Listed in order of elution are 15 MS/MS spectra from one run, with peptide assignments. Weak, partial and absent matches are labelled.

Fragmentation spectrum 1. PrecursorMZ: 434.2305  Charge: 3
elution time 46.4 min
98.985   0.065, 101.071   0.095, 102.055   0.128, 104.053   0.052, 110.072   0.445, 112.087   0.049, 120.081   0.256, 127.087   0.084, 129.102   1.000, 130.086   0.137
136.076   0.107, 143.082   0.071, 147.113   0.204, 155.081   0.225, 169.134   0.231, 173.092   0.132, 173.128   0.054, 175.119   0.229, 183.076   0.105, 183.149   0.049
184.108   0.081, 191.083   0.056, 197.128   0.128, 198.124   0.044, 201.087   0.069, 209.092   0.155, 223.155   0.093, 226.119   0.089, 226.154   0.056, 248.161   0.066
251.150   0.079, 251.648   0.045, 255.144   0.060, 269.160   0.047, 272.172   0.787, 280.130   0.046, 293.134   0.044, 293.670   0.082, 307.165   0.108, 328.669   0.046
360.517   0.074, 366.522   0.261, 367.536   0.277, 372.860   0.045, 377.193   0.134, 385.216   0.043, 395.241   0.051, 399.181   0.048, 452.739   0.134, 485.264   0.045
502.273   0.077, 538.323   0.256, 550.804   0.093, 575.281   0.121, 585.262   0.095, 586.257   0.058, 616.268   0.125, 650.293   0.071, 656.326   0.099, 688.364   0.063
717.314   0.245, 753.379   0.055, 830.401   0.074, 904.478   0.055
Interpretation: HIPHQLSSPER (confidence 75%)
Observed mass: 1299.670 Da
Fragment assignments:
y1	175.119
y5	575.281
y6	688.364
b2	251.150
b4	485.264
b5(2+)	307.165
a2	223.155
Imm-Q	101.071
Imm-E	102.055
Imm-H	110.072
Imm-R-NH3	112.087

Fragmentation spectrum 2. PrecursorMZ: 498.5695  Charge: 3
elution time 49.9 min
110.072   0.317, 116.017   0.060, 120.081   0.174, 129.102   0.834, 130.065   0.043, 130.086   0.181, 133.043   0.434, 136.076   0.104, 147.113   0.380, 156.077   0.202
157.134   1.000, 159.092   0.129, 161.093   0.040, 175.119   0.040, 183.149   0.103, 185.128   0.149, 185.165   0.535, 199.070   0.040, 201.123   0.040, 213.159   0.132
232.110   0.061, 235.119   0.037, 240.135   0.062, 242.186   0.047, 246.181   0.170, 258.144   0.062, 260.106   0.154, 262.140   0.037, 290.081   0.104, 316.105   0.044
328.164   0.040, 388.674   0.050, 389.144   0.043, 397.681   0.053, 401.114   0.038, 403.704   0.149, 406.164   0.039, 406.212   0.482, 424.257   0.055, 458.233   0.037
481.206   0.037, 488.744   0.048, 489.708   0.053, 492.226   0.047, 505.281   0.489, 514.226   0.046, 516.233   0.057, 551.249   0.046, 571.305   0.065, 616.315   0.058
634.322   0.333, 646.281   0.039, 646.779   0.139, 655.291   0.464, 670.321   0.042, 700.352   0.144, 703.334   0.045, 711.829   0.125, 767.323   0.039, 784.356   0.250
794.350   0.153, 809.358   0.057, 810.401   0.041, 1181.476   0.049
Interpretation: no reliable match
Observed mass: 1492.687 Da

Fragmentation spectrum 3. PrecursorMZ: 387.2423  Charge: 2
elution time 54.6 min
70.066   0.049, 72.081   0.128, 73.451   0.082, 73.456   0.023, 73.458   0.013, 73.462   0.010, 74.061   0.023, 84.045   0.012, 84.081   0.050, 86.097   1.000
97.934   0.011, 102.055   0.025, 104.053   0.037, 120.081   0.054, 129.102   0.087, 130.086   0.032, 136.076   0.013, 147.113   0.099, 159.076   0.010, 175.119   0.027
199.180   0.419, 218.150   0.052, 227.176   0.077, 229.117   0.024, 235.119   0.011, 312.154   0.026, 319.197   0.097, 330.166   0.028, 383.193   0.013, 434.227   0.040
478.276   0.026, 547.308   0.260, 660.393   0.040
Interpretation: LILDTAK (confidence 95%)
Molecular formula: C35H64N8O11 | Precursor mass error: +0.8 ppm | Share of listed intensity explained: 81% | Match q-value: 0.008 | Source protein: Uncharacterized protein (NEMVEDRAFT_v1g203270, A7RWN6) | Observed mass: 772.470 Da
Fragment assignments:
y1	147.113
y2	218.150
y3	319.197
y4	434.227
y5	547.308
y6	660.393
b2	227.176
y1-H2O	129.102
y1-NH3	130.086
a2	199.180
internal LD	229.117
internal LDT-H2O	312.154
internal LDT	330.166
Imm-T	74.061
Imm-K-NH3	84.081
Imm-L/I	86.097

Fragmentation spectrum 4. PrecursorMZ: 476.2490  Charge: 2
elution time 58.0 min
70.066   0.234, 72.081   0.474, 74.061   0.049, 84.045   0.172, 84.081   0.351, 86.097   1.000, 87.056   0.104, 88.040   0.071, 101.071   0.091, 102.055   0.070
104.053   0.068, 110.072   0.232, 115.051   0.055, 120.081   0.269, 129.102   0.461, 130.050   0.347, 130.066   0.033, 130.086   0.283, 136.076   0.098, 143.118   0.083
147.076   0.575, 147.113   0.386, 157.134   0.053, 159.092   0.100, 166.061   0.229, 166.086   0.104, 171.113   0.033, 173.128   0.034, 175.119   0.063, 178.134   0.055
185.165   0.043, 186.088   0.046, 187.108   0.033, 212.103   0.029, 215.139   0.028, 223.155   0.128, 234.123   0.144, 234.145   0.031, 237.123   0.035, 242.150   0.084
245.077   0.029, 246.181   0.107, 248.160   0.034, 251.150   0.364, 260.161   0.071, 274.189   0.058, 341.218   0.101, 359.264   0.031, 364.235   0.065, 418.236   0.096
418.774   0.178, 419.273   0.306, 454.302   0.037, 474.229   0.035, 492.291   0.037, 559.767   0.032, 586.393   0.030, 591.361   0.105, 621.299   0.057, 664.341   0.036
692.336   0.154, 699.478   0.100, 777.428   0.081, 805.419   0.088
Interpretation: unknown
Observed mass: 950.483 Da

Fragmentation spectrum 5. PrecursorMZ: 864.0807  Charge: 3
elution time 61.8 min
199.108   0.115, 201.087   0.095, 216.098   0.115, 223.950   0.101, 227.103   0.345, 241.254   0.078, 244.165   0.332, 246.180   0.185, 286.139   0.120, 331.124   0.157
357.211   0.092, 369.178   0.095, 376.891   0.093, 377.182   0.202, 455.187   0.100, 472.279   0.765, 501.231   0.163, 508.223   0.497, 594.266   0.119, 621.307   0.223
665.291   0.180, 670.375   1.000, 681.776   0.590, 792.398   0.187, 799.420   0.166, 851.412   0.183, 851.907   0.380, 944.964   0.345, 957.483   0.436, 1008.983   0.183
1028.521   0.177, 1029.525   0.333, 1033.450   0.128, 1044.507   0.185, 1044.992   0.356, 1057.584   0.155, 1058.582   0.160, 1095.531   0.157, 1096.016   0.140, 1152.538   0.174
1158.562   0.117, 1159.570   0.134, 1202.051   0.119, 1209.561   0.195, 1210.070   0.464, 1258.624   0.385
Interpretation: unidentified
Observed mass: 2589.220 Da

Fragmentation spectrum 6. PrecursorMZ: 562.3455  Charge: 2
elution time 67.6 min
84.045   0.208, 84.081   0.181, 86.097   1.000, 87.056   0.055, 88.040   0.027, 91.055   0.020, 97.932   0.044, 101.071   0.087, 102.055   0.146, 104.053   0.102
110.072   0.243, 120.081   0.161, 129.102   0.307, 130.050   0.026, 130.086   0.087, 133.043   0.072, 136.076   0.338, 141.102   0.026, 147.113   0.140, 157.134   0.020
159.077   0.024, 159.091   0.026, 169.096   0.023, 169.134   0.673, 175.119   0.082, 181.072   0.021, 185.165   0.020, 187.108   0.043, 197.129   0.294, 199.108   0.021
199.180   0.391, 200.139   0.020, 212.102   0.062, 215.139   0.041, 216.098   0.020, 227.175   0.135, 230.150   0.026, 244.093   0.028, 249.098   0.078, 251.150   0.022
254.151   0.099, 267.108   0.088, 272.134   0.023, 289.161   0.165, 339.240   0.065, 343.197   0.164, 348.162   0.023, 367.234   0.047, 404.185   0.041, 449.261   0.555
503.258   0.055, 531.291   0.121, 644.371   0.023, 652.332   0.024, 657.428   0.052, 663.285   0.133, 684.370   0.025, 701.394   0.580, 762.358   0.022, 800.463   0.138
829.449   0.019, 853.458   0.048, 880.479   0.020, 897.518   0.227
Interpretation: IIPVGIGNNVK (confidence 95%)
Molecular formula: C51H90N14O14 | Precursor mass error: +0.3 ppm | Share of listed intensity explained: 65% | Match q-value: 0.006 | Source protein: Uncharacterized protein (NEMVEDRAFT_v1g238912, A7RKC9) | Observed mass: 1122.676 Da
Fragment assignments:
y1	147.113
y5	531.291
y6	644.371
y7	701.394
y8	800.463
y9	897.518
y9(2+)	449.261
b2	227.175
y1-H2O	129.102
y1-NH3	130.086
y3-NH3	343.197
y7-NH3	684.370
a2	199.180
internal PV-CO	169.134
internal PV	197.129
internal PVG	254.151
internal IPVG	367.234
Imm-K-NH3	84.081
Imm-L/I	86.097
Imm-N	87.056

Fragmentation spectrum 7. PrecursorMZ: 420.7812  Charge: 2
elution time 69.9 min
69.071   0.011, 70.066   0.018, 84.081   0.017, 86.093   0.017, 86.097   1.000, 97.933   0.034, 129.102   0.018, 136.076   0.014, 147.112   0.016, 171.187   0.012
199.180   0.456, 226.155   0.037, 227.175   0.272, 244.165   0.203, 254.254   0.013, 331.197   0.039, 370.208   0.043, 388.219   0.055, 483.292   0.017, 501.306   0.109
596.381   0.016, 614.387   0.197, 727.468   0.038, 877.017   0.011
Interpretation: ILILGSPK (confidence 99%)
Molecular formula: C40H73N9O10 | Precursor mass error: -0.2 ppm | Share of listed intensity explained: 96% | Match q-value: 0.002 | Observed mass: 839.548 Da
Fragment assignments:
y1	147.112
y2	244.165
y3	331.197
y4	388.219
y5	501.306
y6	614.387
y7	727.468
b2	227.175
y1-H2O	129.102
y2-H2O	226.155
y4-H2O	370.208
y5-H2O	483.292
y6-H2O	596.381
a2	199.180
Imm-P	70.066
Imm-K-NH3	84.081
Imm-L/I	86.097

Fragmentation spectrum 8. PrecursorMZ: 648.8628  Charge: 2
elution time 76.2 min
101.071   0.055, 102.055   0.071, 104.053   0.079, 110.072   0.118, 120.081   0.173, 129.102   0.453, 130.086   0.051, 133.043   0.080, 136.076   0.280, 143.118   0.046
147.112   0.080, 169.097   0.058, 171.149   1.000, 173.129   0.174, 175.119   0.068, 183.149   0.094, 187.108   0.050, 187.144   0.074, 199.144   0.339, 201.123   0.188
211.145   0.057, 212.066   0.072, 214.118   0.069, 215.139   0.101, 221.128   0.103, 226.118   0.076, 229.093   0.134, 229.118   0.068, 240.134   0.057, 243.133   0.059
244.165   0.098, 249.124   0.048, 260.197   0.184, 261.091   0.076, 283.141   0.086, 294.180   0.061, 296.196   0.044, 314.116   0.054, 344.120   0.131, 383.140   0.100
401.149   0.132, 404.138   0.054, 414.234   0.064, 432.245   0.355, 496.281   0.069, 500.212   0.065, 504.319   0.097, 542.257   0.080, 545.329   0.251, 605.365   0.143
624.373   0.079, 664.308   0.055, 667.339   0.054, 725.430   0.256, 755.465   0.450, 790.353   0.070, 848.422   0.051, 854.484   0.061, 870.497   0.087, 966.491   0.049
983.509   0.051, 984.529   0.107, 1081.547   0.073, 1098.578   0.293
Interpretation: ISLEEPAVSPVR (confidence 85%)
Molecular formula: C57H97N15O19 | Precursor mass error: +2.0 ppm | Share of listed intensity explained: 11% | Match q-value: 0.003 | Source protein: Peptidase S9 prolyl oligopeptidase catalytic domain-containing protein (NEMVEDRAFT_v1g197267, A7RHN7) | Observed mass: 1295.711 Da
Fragment assignments:
y1	175.119
y7	725.430
y9	983.509
b2	201.123
y9-NH3	966.491
b3-H2O	296.196
a2	173.129
Imm-E	102.055

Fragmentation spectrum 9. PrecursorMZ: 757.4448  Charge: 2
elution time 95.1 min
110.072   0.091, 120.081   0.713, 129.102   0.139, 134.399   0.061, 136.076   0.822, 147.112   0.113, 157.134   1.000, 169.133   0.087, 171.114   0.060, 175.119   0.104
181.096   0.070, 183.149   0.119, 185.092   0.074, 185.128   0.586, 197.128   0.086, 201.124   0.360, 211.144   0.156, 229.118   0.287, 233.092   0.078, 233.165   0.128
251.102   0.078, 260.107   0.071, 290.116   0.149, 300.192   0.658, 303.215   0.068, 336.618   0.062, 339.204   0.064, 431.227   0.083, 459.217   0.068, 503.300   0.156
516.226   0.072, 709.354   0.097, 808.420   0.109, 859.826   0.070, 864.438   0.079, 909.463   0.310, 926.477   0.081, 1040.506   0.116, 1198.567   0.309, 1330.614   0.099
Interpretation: unidentified
Observed mass: 1512.875 Da

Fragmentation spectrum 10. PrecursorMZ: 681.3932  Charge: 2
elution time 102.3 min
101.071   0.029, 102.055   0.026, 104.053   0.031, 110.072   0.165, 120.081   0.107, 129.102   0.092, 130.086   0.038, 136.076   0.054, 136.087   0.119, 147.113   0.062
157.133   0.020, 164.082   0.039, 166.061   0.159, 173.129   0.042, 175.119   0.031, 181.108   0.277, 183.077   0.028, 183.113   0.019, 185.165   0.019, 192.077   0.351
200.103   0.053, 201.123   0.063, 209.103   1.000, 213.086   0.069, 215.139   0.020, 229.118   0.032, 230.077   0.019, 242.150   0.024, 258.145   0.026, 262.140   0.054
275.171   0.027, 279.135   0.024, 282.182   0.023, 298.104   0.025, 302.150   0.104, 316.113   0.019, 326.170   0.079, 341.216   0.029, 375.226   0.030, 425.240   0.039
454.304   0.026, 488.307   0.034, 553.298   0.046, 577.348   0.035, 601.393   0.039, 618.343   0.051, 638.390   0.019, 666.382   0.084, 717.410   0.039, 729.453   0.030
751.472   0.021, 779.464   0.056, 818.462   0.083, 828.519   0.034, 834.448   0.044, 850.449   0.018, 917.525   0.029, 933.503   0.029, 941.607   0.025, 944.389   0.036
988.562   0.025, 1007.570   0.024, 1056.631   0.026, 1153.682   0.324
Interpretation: unidentified
Observed mass: 1360.772 Da

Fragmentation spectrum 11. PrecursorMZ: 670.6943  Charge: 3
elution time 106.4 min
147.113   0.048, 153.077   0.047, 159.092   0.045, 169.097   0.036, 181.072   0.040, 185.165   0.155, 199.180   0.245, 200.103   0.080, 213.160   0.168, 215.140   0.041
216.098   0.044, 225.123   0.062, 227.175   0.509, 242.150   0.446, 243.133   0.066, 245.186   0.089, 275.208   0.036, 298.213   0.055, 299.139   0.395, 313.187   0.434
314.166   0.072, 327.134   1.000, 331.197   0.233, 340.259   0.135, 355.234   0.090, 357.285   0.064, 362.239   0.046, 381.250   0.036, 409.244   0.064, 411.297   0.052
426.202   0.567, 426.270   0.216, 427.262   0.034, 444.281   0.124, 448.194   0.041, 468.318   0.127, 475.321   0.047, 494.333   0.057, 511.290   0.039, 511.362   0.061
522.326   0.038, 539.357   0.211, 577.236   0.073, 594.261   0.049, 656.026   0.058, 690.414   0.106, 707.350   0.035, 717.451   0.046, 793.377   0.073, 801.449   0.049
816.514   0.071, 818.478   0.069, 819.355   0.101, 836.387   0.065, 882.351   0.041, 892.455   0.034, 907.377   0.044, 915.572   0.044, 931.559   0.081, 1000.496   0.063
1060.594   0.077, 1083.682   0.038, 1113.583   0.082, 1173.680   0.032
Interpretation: unassigned
Observed mass: 2009.061 Da

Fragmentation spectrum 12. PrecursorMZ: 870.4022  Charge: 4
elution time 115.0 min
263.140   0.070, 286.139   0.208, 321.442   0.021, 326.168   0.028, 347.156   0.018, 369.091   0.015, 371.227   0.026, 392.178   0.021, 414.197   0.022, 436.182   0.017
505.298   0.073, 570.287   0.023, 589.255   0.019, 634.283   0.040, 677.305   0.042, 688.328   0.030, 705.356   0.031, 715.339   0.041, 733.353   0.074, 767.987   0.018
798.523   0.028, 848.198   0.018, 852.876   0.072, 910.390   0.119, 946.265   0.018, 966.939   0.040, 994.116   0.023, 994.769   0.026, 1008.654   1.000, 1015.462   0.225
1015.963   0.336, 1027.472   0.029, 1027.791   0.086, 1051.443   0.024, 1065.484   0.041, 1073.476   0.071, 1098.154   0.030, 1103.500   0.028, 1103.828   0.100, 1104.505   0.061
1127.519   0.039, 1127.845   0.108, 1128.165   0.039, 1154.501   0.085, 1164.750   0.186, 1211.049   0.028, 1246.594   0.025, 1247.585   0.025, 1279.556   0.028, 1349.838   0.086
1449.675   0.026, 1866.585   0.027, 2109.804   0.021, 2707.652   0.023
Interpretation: VADLTDDEKALYDPIDFNMDEYREDIGTSK (confidence 90%)
Molecular formula: C150H228N36O57S | Precursor mass error: +0.8 ppm | Share of listed intensity explained: 36% | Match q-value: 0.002 | Source protein: Peptidase M20 dimerisation domain-containing protein (NEMVEDRAFT_v1g183701, A7RZC0) | Observed mass: 3477.580 Da
Fragment assignments:
y5	505.298
y14(2+)	852.876
y15(2+)	910.390
y16(2+)	966.939
y17(2+)	1015.462
y17(3+)	677.305
y19(2+)	1154.501
y20(2+)	1211.049
y26(3+)	1027.472
y28(3+)	1103.500
b3	286.139
b13	1449.675
y17(2+) iso1	1015.963
y28(3+) iso1	1103.828
Likely interfering peptide: VYEGQGVPIVIIAVAGR (2+), giving b2 263.140, b3 392.178, b6 634.283, b7 733.353, y8 798.523, y10 1008.654, y12 1164.750

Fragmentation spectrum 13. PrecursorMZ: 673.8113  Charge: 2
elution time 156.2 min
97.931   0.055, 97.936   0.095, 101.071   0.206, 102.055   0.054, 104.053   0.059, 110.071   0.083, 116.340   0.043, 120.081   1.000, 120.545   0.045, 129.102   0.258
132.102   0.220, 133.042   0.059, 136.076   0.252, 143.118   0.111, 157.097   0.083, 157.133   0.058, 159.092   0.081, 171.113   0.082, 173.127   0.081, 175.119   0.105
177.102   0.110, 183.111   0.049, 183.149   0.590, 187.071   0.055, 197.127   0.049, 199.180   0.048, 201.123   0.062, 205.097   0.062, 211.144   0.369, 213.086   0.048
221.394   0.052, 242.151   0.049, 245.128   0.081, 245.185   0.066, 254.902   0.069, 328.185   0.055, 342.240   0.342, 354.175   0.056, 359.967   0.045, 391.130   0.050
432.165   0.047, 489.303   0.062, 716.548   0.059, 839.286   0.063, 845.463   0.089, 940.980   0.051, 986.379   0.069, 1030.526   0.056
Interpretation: unidentified
Observed mass: 1345.608 Da

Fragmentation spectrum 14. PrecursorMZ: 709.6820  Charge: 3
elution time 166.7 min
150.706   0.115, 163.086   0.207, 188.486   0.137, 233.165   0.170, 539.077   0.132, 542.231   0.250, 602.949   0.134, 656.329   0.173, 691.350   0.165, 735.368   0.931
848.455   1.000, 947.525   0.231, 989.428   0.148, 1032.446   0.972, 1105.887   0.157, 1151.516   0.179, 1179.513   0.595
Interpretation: no peptide assigned
Observed mass: 2126.024 Da

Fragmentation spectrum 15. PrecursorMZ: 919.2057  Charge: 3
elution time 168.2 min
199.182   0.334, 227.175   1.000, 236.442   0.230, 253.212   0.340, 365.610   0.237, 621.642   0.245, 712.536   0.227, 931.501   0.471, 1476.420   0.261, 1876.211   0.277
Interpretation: ILLITIINPQYVVTTDILHTIFSK (confidence 60%)
Observed mass: 2754.595 Da
Fragment assignments:
y16(2+)	931.501
b2	227.175
a2	199.182

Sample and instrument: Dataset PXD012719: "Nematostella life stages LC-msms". The sample was taken from Nematostella vectensis. Protease used: trypsin. The instrument was Q Exactive, and the fragmentation method was HCD.